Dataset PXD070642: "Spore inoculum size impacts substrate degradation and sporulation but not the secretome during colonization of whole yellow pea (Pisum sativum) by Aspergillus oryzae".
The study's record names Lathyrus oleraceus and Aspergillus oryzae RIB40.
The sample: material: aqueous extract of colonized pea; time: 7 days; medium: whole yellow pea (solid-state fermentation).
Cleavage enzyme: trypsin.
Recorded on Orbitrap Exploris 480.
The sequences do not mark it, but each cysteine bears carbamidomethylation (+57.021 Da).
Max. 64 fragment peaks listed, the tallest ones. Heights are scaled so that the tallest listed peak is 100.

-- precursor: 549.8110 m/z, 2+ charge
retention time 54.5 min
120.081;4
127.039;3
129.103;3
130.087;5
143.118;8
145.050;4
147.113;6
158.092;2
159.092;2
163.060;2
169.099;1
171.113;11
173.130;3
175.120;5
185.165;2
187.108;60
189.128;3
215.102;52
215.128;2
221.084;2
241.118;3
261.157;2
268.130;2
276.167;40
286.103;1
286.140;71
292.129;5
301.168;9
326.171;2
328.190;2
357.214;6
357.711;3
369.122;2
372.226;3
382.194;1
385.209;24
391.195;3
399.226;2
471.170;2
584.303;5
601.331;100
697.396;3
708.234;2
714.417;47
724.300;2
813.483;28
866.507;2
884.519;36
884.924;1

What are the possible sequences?
- DVAVIPLDTR, probability 0.99

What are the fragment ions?
int. VA-28 143.118, y1-17 158.092, int. VA 171.113, y1 175.120, a2 187.108, b2 215.102, b3-18 268.130, y2 276.167, b3 286.140, y5^2+ 301.168, int. PLD 326.171, a4 357.214, y6^2+ 357.711, b4 385.209, y3 391.195, y5-17 584.303, y5 601.331, y6 714.417, y7 813.483, y8-18 866.507, y8 884.519

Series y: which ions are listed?
y1, y2, y3, y5, y6, y7 and y8.

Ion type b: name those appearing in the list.
b2, b3 and b4.

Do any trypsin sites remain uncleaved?
It has none.